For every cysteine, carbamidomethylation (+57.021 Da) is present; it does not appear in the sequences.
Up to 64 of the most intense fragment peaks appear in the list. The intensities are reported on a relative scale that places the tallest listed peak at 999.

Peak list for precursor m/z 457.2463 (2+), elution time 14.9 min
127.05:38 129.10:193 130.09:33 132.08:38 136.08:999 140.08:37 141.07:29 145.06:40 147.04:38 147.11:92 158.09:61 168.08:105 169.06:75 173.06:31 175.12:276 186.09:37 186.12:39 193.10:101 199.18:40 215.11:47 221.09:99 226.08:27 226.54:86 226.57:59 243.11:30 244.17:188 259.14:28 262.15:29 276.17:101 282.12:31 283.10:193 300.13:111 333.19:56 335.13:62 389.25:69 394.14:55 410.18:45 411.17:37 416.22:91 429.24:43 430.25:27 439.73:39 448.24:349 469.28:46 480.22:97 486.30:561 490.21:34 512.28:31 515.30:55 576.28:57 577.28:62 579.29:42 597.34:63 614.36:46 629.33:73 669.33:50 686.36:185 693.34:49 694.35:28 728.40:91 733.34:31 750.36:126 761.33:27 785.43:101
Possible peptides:
1. QGNQPLTR | very strong, 99%
Chemical formula: C37H64N14O13 | Backbone bonds with an ion: 7 of 7 | Protein: S-layer protein (Ferpe_1133, H9UCJ1) | Taxon: Fervidobacterium pennivorans
Identified fragments: 158.09 [a2+] | 168.08 [b2-H2O+] | 169.06 [b2-NH3+] | 175.12 [y1+] | 186.09 [b2+] | 215.11 [internal NQ-CO] | 243.11 [internal NQ] | 259.14 [y2-NH3+] | 276.17 [y2+] | 282.12 [b3-H2O+] | 283.10 [b3-NH3+] | 300.13 [b3+] | 389.25 [y3+] | 410.18 [b4-H2O+] | 411.17 [b4-NH3+] | 448.24 [prec-H2O++] | 469.28 [y4-NH3+] | 486.30 [y4+] | 597.34 [y5-NH3+] | 614.36 [y5+] | 728.40 [y6+] | 785.43 [y7+]

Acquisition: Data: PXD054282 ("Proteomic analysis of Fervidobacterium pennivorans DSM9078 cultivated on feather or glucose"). The sample analysed here came from Fervidobacterium pennivorans DSM 9078. Conditions of this sample: strain: DSM 9078; genome: CP003260. Proteins were cut into peptides with trypsin. The peptides were measured on Orbitrap Exploris 480.